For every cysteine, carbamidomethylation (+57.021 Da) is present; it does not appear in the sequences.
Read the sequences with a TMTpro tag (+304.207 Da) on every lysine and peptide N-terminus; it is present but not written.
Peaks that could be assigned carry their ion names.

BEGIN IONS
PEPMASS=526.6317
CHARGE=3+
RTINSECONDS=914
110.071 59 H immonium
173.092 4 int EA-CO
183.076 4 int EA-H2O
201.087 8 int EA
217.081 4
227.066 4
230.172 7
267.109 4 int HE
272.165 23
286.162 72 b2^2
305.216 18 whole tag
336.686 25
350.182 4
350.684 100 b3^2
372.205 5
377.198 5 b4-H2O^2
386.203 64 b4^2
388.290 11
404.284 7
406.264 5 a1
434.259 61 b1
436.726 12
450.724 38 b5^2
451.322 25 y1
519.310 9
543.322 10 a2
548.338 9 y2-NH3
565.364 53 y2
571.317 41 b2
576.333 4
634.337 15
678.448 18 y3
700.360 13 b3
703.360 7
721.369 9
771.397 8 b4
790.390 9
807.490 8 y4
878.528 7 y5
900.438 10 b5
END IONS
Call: EHEAEINK
How sure: very high, 99%
Elemental formula: C56[13C]14H114N14[15N]4O22
Precursor mass error: +1.7 ppm
Explained intensity: 81%
Cleavages seen: 7 of 7
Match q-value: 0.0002
Protein: GRIP and coiled-coil domain-containing protein 2 (GCC2, Q8IWJ2)
Protein positions: 265-272
Organism: Homo sapiens
Neutral mass: 1576.873 Da
Order taken from the database: none

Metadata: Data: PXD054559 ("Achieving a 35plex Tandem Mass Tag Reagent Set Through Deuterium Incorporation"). Taxonomy: Homo sapiens. Proteins were subjected to digestion with trypsin. Precursors were fragmented using HCD.